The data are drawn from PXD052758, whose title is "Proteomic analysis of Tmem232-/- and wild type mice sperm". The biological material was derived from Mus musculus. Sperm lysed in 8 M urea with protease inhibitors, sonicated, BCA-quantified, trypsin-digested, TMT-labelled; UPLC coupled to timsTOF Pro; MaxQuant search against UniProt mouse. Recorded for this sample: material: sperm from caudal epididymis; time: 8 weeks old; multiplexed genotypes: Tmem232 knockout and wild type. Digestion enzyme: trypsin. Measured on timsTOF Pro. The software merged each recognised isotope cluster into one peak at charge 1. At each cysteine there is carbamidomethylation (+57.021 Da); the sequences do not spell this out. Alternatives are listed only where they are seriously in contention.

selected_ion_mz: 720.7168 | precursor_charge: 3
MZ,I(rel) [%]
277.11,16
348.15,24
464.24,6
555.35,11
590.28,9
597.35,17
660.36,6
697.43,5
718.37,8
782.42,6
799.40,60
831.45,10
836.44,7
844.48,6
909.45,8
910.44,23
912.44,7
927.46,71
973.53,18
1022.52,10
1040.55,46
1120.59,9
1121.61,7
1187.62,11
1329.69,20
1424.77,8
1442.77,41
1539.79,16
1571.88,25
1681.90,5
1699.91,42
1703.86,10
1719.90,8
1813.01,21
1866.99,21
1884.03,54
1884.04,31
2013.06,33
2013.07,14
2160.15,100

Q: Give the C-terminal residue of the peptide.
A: Lysine, written K.

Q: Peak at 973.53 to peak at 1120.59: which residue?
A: The peaks are 147.06 apart, matching phenylalanine (F) with residue mass 147.07.

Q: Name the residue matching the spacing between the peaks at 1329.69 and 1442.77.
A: Delta = 113.08; match: leucine or isoleucine (L/I) (residue mass 113.08).

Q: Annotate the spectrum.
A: 277.11 b2 | 348.15 b3 | 464.24 y7(2+) | 590.28 b5 | 597.35 y4 | 718.37 b6 | 799.40 y6 | 831.45 b7 | 909.45 y7-H2O | 910.44 y7-NH3 | 927.46 y7 | 973.53 b9 | 1040.55 y8 | 1120.59 b10 | 1187.62 y9 | 1329.69 y11 | 1424.77 y12-H2O | 1442.77 y12 | 1681.90 y14-H2O | 1699.91 y14 | 1719.90 b15 | 1813.01 y15 | 1884.04 y16 | 2013.07 y17 | 2160.15 precursor

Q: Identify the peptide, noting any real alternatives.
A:
1. FEALEKIAAFLQSDRFFK, 99%

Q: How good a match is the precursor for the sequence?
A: Referenced to the computed m/z of 720.7211, the error is -6.0 ppm.